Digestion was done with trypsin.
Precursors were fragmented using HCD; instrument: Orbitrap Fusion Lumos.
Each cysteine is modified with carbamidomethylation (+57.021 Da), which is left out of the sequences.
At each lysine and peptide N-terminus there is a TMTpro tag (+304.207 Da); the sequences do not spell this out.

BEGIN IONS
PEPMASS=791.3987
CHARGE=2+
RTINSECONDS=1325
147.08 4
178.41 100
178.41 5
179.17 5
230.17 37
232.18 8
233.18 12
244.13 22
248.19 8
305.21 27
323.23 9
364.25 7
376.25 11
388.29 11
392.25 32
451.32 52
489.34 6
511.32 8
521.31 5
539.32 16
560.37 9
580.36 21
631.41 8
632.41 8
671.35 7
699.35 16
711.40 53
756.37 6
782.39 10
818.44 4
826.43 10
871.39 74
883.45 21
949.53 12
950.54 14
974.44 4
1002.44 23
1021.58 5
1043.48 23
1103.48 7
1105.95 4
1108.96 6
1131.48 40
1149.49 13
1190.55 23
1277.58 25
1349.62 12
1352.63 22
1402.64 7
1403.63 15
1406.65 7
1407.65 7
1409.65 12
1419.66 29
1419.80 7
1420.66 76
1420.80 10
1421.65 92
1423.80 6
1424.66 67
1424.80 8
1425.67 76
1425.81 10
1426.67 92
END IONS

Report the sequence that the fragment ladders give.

Precursor: m/z 791.3987; charge: 2+; neutral mass: 1580.783 Da.

y series, read from the C-terminus, starting from water plus a proton (19.018):
y1 451.32: +432.30 = K(+304.21)
y2 580.36: +129.04 = E
y3 711.40: +131.04 = M
y4 826.43: +115.03 = D
y5 883.45: +57.02 = G
y6 1043.48: +160.03 = C(+57.02)
y7 1190.55: +147.07 = F
MH+ minus the last y ion: 391.24 = S with the terminal +304.21

b series read N-terminus first; origin at a proton (1.007):
b1 392.25: +391.24 = S with the terminal +304.21
b2 539.32: +147.07 = F
b3 699.35: +160.03 = C(+57.02)
b4 756.37: +57.02 = G
b5 871.39: +115.02 = D
b6 1002.44: +131.05 = M
b7 1131.48: +129.04 = E
MH+ minus water minus the last b ion: 432.30 = K(+304.21)

Matched to SFCGDMEK, 1580.782 Da calc.

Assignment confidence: confident, 99%
Peak assignments:
* 451.32 = y(1)
* 580.36 = y(2)
* 711.40 = y(3)
* 826.43 = y(4)
* 883.45 = y(5)
* 1043.48 = y(6)
* 1190.55 = y(7)
* 392.25 = b(1)
* 539.32 = b(2)
* 699.35 = b(3)
* 756.37 = b(4)
* 871.39 = b(5)
* 1002.44 = b(6)
* 1131.48 = b(7)
* 521.31 = b(2)-H2O
* 364.25 = a(1)
* 511.32 = a(2)
* 671.35 = a(3)
* 974.44 = a(6)
* 1103.48 = a(7)
* 782.39 = parent-H2O 2+
* 305.21 = cleaved tag